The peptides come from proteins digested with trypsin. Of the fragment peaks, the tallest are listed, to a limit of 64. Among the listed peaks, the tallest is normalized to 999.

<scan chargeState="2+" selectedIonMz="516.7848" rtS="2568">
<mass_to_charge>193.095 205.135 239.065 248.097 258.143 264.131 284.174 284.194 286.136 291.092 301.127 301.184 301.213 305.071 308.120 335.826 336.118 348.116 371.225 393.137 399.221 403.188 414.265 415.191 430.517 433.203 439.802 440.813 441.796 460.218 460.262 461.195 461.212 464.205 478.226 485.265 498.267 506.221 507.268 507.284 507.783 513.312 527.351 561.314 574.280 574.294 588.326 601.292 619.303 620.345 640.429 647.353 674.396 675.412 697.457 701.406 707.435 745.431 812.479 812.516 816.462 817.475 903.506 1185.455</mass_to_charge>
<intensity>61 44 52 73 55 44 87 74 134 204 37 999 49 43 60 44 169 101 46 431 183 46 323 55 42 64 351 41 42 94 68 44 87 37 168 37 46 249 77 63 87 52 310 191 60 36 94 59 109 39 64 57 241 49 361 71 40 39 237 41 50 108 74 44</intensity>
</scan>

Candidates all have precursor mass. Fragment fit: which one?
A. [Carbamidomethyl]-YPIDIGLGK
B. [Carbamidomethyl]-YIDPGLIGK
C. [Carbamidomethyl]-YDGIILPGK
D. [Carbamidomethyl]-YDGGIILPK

The peptide is [Carbamidomethyl]-YDGIILPGK (C). The b and y ions that match come to 1 for A, 1 for B, 10 for C and 5 for D.

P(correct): 90%
Annotated peaks: 193.095 a1 | 284.194 GII internal | 286.136 DGI internal | 301.184 y3 | 308.120 a2 | 336.118 b2 | 393.137 b3 | 399.221 DGII internal | 414.265 y4 | 478.226 a4 | 506.221 b4 | 507.783 precursor-18^2+ | 527.351 y5 | 601.292 b5-18 | 619.303 b5 | 640.429 y6 | 697.457 y7 | 812.479 y8